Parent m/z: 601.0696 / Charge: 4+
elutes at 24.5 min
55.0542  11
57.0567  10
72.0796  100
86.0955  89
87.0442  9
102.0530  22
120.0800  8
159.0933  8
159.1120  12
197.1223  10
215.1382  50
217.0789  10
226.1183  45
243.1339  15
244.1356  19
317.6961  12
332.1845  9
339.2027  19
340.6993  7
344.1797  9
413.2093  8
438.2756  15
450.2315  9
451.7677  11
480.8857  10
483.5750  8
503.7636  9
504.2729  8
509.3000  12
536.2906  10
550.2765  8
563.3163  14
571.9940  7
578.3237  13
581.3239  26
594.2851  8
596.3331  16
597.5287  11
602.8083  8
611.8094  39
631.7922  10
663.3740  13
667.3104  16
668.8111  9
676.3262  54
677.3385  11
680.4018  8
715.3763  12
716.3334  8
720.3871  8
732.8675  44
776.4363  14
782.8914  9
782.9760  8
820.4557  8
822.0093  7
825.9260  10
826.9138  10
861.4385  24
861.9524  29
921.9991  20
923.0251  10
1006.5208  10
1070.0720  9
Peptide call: ELPQLVASVIESETEILHHEK
Estimated confidence: almost certain, 99%
Could also be: none
Molecular formula: C106H173N27O36
Theoretical neutral mass: 2400.2537 Da
Bond coverage: 12 of 20
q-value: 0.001
Measured neutral mass: 2400.249 Da
Residues whose order the peaks leave open: E1-L2, P3-L5, S8-V9, S12-E13, T14-E15, H19-K21
Matched peaks: immonium V = 72.0796, immonium L/I = 86.0955, a1 = 102.0530, a2 = 215.1382, PQ internal = 226.1183, b2 = 243.1339, y5^2 = 332.1845, LPQ internal = 339.2027, TEI internal = 344.1797, y3 = 413.2093, b4-18 = 450.2315, y8^2 = 503.7636, y4 = 550.2765, b5-18 = 563.3163, b5 = 581.3239, y10-18^2 = 602.8083, y10^2 = 611.8094, b6-17 = 663.3740, y11-18^2 = 667.3104, y11^2 = 676.3262, b6 = 680.4018, y19^3 = 720.3871, y12^2 = 732.8675, y6 = 776.4363, b8-18 = 820.4557, y14^2 = 825.9260, y15^2 = 861.4385, y8 = 1006.5208

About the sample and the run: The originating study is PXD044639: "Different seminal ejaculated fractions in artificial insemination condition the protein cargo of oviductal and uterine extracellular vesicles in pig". Sample from Sus scrofa domesticus. Recorded for this sample: strain: Large White x Landrace crossbred sows; time: day 6 after onset of estrus or insemination; method: Agilent 6550 Q-TOF, reversed-phase C18, positive ESI, auto MS/MS. Digestion: trypsin. Fragmentation type: CID.